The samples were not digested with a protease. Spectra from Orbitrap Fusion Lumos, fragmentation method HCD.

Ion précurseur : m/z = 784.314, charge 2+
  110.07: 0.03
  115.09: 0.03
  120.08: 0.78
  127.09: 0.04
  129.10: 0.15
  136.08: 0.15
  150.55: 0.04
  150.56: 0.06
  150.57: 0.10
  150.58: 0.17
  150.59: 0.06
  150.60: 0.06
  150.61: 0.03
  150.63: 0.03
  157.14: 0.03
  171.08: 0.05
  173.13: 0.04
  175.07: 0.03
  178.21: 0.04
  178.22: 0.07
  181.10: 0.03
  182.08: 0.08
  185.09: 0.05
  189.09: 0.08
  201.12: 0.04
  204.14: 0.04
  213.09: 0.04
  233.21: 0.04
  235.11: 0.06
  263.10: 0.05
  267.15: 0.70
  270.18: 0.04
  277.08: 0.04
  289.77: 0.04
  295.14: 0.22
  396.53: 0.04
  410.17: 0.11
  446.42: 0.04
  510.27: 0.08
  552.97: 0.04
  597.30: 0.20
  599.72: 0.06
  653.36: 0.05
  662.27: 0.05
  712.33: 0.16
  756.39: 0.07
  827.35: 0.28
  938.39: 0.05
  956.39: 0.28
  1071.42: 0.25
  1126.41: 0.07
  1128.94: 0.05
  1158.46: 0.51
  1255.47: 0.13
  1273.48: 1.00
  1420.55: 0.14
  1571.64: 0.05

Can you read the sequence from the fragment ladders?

Precursor record: m/z 784.314 | charge 2+ | neutral mass 1566.613 Da.

y ions read from the C-terminal end; the starting point is water plus a proton (19.018):
y ion 510.27: +491.25 = a gap (residues unknown)
y ion 597.30: +87.03 = S
y ion 712.33: +115.03 = D
y ion 827.35: +115.02 = D
y ion 956.39: +129.04 = E
y ion 1071.42: +115.03 = D
y ion 1158.46: +87.04 = S
y ion 1273.48: +115.02 = D
y ion 1420.55: +147.07 = F
Step from the last y ion to MH+: 147.07 = F

With a proton (1.007) as the starting point, the b ladder from the N-terminus reads:
b2 295.14: +294.13 = a mass that would fit F + F
b3 410.17: +115.03 = D

Putting the steps together: FFDSDEDDS(491.25 Da). This is not a full sequence.

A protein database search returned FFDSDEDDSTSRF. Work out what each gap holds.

491.25 = TSRF (calculated 491.249)
The whole peptide comes to 1566.611 Da, against 1566.613 measured.

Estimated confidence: 0.99
Marked peaks: 510.27: y4+ | 597.30: y5+ | 712.33: y6+ | 827.35: y7+ | 956.39: y8+ | 1071.42: y9+ | 1158.46: y10+ | 1273.48: y11+ | 1420.55: y12+ | 295.14: b2+ | 410.17: b3+ | 938.39: y8-H2O+ | 1255.47: y11-H2O+ | 267.15: a2+ | 171.08: int. ST-H2O | 189.09: int. ST | 235.11: int. FD-CO | 263.10: int. FD | 120.08: immonium F